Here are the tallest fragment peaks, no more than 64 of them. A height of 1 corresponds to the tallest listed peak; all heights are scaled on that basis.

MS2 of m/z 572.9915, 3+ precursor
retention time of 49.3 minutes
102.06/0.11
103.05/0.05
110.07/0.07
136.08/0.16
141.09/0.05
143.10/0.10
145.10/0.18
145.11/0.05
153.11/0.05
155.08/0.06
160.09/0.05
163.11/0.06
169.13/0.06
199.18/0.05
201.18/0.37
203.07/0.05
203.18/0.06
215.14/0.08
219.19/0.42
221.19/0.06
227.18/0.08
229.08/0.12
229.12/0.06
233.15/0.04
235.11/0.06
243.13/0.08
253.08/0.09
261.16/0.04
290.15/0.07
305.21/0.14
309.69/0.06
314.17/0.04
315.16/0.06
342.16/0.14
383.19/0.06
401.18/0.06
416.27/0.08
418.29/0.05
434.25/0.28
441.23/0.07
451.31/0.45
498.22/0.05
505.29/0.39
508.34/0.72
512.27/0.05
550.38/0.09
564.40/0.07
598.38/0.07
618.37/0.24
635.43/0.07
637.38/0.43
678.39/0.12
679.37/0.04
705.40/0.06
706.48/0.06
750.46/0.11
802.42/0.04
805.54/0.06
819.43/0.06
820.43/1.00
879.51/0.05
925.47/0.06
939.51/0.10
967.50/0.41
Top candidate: (itraq8)-EALSDFLEGK(itraq8), 99%
Modifications: an iTRAQ 8-plex tag on the N-terminus and an iTRAQ 8-plex tag on K10
Formula: C63[13C]14H125N17[15N]2O24
Precursor mass error: -1.7 ppm
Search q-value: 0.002
Observed mass: 1715.953 Da
Termini: one end was not made by the enzyme
Order taken from the database: none
Ion assignments: 102.06 is imm. E, 203.07 is int. SD, 215.14 is int. LE-CO, 243.13 is int. LE, 261.16 is int. FL, 434.25 is b(1), 451.31 is y(1), 505.29 is b(2), 508.34 is y(2), 618.37 is b(3), 637.38 is y(3), 705.40 is b(4), 750.46 is y(4), 802.42 is b(5)-H2O, 820.43 is b(5), 879.51 is y(5)-H2O, 939.51 is a(6), 967.50 is b(6)

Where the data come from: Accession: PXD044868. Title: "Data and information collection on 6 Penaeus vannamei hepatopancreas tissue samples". Sample species: Penaeus vannamei. Sample conditions: material: hepatopancreas; treatment: white spot syndrome virus infection; time: 12 h post infection. Cleavage enzyme: trypsin. The mass spectrometer was Q Exactive HF.